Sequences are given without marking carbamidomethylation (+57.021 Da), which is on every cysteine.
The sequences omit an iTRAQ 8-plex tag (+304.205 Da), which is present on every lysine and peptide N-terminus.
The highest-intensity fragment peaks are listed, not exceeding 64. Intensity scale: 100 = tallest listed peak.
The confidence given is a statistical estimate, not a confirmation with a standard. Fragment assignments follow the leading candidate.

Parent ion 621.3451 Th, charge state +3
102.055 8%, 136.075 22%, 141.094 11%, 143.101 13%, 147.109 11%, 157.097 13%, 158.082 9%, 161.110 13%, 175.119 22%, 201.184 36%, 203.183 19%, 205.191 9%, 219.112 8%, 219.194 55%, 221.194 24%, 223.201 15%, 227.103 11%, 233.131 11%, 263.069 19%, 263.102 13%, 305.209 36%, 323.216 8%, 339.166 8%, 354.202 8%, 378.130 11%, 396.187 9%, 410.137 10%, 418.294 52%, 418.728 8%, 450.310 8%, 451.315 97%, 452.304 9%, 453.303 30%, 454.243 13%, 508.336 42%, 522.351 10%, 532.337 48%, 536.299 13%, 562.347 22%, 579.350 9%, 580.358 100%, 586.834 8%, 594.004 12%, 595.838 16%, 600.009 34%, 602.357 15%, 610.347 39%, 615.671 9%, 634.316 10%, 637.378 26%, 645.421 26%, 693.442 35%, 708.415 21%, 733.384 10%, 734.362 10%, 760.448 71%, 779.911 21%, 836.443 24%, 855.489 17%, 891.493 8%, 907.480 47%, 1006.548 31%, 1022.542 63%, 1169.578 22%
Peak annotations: 451.315 y1 | 580.358 y2 | 693.442 y3 | 418.294 b1 | 532.337 b2 | 645.421 b3 | 760.448 b4 | 1022.542 b6 | 1169.578 b7 | 562.347 y2-H2O | 600.009 precursor-CH4SO^3 | 615.671 precursor-NH3^3 | 378.130 int DFD | 410.137 int FDM[+15.9949] | 102.055 immonium E | 305.209 intact tag
Assignment: INIDFDM[+15.9949]IEK
Conf.: 0.99
Close rivals: n/a
Modified residues: oxidation on M7; Formula: C69[13C]14H136N18[15N]2O25S; Monoisotopic mass: 1861.0117 Da; Mass error: +1.0 ppm; Backbone bonds with an ion: 8 of 9; Measured neutral mass: 1861.013 Da

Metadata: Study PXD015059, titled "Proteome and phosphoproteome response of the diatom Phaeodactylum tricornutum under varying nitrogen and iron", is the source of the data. The sample was prepared from Phaeodactylum tricornutum. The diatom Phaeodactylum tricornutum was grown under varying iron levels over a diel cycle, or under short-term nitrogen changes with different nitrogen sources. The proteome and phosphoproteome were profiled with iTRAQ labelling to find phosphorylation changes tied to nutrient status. Sample details: material: cells. The proteins were cleaved with trypsin. Instrument = LTQ Orbitrap Velos.